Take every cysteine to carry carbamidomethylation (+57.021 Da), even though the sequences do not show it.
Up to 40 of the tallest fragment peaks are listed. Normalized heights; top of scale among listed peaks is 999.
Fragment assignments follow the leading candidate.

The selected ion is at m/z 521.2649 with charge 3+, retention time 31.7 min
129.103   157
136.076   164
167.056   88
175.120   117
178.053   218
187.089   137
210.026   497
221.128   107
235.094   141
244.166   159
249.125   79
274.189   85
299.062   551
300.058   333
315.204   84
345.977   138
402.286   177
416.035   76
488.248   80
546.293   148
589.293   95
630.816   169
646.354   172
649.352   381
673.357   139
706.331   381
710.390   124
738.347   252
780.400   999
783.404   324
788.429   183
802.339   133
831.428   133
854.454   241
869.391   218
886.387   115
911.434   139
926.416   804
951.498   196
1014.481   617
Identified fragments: y3 at 402.286 | y5 at 646.354 | y6 at 783.404 | y7 at 854.454 | y8 at 1014.481 | y10++ at 630.816 | y12+++ at 488.248 | y1-H2O at 129.103
Assignment: VTTFVCAHEDVRK
P(correct): 0.99
PTMs: only the fixed ones
Theoretical neutral mass: 1560.7719 Da
Explained intensity: 21%
Bond coverage: 7 of 12
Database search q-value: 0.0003
Source protein: RING-type E3 ubiquitin transferase (CHLRE_03g173900v5, A8IE95)
Position in protein: 143-155
Taxon: Chlamydomonas reinhardtii
Measured neutral mass: 1560.773 Da

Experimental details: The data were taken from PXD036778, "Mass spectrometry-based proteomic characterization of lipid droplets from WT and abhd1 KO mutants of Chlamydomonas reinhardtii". Source organism: Chlamydomonas reinhardtii. Lipid droplets isolated by sucrose gradient flotation from French-press lysed N-starved cells, detergent and salt washed, trypsin digested, nanoLC-MS/MS on Q Exactive HF, label-free. Sample conditions: material: isolated lipid droplets; treatment: nitrogen starvation; genotype: wild type. Digestion was done with trypsin. Acquired on Q Exactive HF.